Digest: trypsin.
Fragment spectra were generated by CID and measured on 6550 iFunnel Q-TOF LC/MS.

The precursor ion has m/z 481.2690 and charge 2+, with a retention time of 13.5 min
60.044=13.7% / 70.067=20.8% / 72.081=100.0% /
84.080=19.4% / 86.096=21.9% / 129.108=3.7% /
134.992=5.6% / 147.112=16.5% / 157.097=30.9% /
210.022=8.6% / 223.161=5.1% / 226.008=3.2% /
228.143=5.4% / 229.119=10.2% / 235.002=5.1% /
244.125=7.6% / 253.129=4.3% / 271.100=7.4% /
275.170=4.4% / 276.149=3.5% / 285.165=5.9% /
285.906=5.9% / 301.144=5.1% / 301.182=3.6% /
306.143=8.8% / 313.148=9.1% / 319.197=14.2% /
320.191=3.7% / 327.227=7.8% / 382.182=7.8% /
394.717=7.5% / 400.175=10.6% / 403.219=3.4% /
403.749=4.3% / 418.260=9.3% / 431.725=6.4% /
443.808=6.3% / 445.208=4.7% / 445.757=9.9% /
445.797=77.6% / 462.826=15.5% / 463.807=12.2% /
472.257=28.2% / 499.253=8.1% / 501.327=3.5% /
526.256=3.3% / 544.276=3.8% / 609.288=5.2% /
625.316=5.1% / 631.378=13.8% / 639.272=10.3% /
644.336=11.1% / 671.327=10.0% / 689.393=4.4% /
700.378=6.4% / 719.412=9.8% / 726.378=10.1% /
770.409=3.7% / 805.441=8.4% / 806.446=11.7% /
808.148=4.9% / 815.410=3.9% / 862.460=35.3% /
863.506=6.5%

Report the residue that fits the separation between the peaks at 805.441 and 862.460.
Here the gap is 57.019, a match for glycine (G) with its residue mass of 57.021.

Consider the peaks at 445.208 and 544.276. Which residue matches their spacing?
The residue mass of valine (V) is 99.068, which matches the gap of 99.068.

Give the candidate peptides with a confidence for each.
VGSSNVVTAK, 99%

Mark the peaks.
immonium S at 60.044, immonium V at 72.081, immonium K-NH3 at 84.080, y1 at 147.112, b2 at 157.097, b3 at 244.125, y3-H2O at 301.182, b4-H2O at 313.148, y3 at 319.197, y8-NH3(2+) at 394.717, y8(2+) at 403.219, y4 at 418.260, b5 at 445.208, p-H2O(2+) at 472.257, b6-H2O at 526.256, b6 at 544.276, y6 at 631.378, b8-H2O at 726.378, y8 at 805.441, b9 at 815.410, y9 at 862.460